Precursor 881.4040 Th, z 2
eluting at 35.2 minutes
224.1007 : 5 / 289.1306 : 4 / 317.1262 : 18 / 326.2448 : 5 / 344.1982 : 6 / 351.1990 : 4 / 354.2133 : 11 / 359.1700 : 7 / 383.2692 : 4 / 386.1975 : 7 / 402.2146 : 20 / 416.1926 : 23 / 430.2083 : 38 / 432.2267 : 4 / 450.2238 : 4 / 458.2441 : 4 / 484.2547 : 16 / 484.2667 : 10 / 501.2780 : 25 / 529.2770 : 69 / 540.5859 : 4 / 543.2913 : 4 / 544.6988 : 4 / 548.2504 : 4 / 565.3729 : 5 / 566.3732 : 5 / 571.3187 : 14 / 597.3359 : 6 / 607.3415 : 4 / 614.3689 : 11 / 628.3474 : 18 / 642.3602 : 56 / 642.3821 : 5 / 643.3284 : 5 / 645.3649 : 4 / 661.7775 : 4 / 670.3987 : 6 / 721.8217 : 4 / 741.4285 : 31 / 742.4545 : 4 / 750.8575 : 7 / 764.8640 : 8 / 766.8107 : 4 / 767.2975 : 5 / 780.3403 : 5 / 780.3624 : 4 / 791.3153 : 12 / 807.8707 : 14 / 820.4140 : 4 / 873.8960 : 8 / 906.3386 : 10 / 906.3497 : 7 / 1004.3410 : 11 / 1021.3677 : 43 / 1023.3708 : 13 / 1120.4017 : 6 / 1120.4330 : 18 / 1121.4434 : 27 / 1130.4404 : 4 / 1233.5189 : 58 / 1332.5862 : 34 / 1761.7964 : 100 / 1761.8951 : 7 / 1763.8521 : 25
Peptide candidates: {"AGGMIVLVDDEDRENE": "high, 99%"}
Calculated monoisotopic mass: 1760.7887 Da
Precursor mass error: +2.7 ppm
Explained intensity: 62%
Species: Caulobacter vibrioides
Neutral mass: 1760.793 Da
Peptide ends: one end was not made by the enzyme
Stretches of unproven order: A1-M4, E11-N15
Labelled peaks:
ion	m/z
a4	289.1306
b4	317.1262
IVL internal	326.2448
MIV internal	344.1982
GGMI internal	359.1700
a5	402.2146
b5	430.2083
b6	529.2770
a7	614.3689
b7	642.3602
b8	741.4285
y13-NH3^2+	780.3403
y6	791.3153
b15^2+	807.8707
y7	906.3386
y8-NH3	1004.3410
y8	1021.3677
y9	1120.4330
y10	1233.5189
y11	1332.5862
parent	1761.7964

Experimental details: The sample was obtained from Caulobacter vibrioides NA1000. Conditions of this sample: strain: NA1000; medium: PYE. Peptides were produced with trypsin as the protease. Spectrometer: timsTOF Pro.